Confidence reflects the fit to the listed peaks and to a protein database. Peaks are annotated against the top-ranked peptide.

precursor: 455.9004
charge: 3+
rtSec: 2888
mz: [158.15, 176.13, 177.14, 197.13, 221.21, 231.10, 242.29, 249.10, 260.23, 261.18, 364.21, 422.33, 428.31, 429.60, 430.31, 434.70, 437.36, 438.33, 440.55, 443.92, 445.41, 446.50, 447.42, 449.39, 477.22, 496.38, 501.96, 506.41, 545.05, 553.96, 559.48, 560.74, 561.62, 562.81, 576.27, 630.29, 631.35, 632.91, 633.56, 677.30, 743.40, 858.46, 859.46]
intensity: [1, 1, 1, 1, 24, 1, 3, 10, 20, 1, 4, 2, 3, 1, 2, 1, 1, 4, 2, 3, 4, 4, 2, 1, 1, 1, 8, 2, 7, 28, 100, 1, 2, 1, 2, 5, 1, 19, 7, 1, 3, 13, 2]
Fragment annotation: 221.21 is a2 | 242.29 is y2-H2O | 249.10 is b2 | 260.23 is y2 | 364.21 is b3 | 422.33 is y11³⁺ | 445.41 is y8²⁺ | 501.96 is y9²⁺ | 553.96 is b10²⁺ | 559.48 is y10²⁺ | 632.91 is y11²⁺ | 858.46 is b8-H2O | 859.46 is b8-H2O M+1
Candidates, best first:
1. TFDLAEKADDLK (very high)
Modified residues: none | Mass error: -2.2 ppm | Share of listed intensity explained: 78% | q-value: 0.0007 | Measured neutral mass: 1364.679 Da | Order not fixed by the main ion series: A5-D10, L11-K12

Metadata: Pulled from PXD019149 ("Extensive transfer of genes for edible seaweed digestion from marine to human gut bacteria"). The biological material was derived from Bacteroides thetaiotaomicron. Conditions of this sample: strain: 3731. Peptides were generated by digestion with trypsin. Fragmentation by CID; spectra measured on LTQ Orbitrap Classic. Fragments were measured at unit resolution, so match them within 0.5 m/z.